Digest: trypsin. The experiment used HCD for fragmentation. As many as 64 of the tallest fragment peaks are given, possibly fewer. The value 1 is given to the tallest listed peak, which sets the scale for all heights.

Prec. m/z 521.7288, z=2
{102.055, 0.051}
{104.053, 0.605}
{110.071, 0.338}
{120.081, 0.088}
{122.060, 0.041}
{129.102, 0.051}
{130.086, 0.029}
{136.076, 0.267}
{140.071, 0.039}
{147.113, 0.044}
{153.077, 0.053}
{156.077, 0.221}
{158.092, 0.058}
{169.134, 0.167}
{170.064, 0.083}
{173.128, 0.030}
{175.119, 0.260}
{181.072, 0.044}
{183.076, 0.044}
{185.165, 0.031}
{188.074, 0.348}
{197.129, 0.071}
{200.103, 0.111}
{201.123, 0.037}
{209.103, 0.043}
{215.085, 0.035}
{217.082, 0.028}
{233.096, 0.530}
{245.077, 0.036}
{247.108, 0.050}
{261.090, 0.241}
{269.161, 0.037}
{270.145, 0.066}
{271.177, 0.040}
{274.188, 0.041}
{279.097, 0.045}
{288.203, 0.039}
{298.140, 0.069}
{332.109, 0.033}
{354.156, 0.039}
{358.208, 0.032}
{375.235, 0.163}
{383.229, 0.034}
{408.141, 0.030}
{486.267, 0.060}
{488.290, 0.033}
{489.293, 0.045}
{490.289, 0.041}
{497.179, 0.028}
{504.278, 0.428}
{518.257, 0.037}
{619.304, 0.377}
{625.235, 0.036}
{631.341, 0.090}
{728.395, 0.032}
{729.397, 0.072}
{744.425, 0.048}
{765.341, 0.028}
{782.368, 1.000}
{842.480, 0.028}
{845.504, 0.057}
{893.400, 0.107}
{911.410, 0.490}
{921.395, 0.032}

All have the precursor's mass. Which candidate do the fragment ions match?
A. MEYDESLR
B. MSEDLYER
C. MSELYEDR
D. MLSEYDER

Answer A: MEYDESLR.

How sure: 0.99
Marked peaks: 102.055 [immonium E] | 104.053 [immonium M] | 136.076 [immonium Y] | 158.092 [y1-NH3] | 173.128 [int(SL-CO)] | 175.119 [y1] | 201.123 [int(SL)] | 217.082 [int(ES)] | 233.096 [a2] | 245.077 [int(DE)] | 261.090 [b2] | 271.177 [y2-NH3] | 279.097 [int(YD)] | 288.203 [y2] | 332.109 [int(DES)] | 358.208 [y3-NH3] | 375.235 [y3] | 408.141 [int(EYD)] | 486.267 [y4-H2O] | 504.278 [y4] | 619.304 [y5] | 765.341 [y6-NH3] | 782.368 [y6] | 893.400 [y7-H2O] | 911.410 [y7]